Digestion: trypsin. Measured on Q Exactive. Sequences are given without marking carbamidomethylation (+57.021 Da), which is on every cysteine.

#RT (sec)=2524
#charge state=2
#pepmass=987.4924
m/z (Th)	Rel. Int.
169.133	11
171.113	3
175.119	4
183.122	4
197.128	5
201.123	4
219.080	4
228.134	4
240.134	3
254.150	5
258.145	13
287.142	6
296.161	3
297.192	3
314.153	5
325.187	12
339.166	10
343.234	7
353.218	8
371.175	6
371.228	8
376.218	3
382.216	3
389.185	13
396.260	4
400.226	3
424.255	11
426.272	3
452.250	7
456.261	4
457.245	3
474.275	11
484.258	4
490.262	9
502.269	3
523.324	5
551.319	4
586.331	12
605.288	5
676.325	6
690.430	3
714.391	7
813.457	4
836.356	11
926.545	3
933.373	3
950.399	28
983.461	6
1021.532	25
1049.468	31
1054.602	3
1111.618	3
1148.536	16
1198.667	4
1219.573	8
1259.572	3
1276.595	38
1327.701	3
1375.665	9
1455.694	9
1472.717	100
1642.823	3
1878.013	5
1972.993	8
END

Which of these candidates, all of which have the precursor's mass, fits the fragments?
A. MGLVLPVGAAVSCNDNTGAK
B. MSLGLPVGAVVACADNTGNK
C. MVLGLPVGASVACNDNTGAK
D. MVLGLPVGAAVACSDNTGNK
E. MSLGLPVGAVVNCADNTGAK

Selected: E, MSLGLPVGAVVNCADNTGAK.

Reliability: 99%
Labelled peaks:
y15: 1472.717
y13: 1276.595
y10: 1049.468
y9: 950.399
y11: 1148.536
b4: 389.185
y3-NH3: 258.145
int. PVGA: 325.187
int. PV-CO: 169.133
int. PVGAV: 424.255
y8: 836.356
a5: 474.275
y15-NH3: 1455.694
y14: 1375.665
y5: 490.262
y12: 1219.573
int. SLGL: 371.228
b4-H2O: 371.175
y7: 676.325
int. PVGAVV: 523.324
int. PV: 197.128
int. PVG: 254.150
b3-H2O: 314.153
y6: 605.288
b2: 219.080
int. VGA: 228.134
y2-NH3: 201.123
b5-H2O: 484.258
y13-NH3: 1259.572
y9-NH3: 933.373
int. LG: 171.113
y17: 1642.823
b5: 502.269
y4: 376.218